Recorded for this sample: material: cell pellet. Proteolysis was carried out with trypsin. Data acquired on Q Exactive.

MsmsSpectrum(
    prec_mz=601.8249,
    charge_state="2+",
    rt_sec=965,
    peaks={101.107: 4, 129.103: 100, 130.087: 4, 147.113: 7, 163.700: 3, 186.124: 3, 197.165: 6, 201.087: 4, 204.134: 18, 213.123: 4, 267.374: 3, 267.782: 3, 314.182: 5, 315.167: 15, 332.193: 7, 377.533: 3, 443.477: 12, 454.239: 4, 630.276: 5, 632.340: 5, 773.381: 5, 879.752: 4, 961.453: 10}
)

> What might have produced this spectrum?
1. KLAEESNVQGK, 99%

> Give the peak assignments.
a1: 101.107
y1-H2O: 129.103
y1-NH3: 130.087
y1: 147.113
y2-H2O: 186.124
y2: 204.134
y3-H2O: 314.182
y3-NH3: 315.167
y3: 332.193
y6: 632.340
y9: 961.453

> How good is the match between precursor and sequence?
m/z calculated: 601.8224. Resulting error: +4.1 ppm.